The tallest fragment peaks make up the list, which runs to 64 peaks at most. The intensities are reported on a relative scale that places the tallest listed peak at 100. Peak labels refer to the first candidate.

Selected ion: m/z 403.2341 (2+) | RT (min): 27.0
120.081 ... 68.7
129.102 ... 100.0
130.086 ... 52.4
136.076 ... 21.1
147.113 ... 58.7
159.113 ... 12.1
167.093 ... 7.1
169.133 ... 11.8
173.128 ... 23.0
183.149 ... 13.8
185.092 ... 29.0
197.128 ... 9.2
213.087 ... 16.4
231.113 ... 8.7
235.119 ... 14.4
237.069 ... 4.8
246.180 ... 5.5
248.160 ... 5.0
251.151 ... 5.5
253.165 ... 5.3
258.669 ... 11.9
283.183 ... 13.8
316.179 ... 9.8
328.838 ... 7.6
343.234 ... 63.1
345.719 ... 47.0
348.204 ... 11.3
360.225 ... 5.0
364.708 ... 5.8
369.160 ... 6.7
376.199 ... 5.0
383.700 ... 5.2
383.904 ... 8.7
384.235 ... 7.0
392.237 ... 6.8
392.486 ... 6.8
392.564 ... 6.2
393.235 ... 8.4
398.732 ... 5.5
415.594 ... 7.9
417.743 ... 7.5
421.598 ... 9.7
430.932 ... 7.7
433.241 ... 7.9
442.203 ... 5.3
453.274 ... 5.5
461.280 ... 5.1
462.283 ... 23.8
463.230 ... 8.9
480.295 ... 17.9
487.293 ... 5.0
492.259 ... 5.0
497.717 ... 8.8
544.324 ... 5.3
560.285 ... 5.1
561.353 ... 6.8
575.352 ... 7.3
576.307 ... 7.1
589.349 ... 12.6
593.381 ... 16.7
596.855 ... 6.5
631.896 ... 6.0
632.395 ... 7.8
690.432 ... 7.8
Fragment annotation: 129.102 = y1-H2O; 130.086 = y1-NH3; 147.113 = y1; 185.092 = a2; 213.087 = b2; 246.180 = y2; 343.234 = y3; 345.719 = y6²⁺; 348.204 = int PLH; 462.283 = y4-H2O; 463.230 = b4; 480.295 = y4; 544.324 = int PLHPV; 560.285 = b5; 593.381 = y5; 690.432 = y6
ID: DPLHPVK
Probability: 0.90
Modifications: none | Calculated monoisotopic mass: 804.4494 Da | Mass error: +5.3 ppm | Taxon: Trichoplusia ni | Order not fixed by the main ion series: none

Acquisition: Sample: Trichoplusia ni. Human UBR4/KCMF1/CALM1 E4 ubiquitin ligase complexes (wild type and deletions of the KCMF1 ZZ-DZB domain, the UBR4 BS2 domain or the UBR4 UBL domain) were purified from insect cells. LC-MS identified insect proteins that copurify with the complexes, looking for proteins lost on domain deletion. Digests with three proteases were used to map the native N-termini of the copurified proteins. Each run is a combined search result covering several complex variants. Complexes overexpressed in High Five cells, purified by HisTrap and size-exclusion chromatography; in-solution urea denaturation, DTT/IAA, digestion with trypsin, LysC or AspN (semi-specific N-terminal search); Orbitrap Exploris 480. Sample conditions: strain: High Five cells; material: purified recombinant human UBR4/KCMF1/CALM1 complex with copurified insect proteins; extract: HisTrap affinity and size-exclusion purification. Protease for the digest: trypsin. MS/MS on Orbitrap Exploris 480, fragmentation by HCD.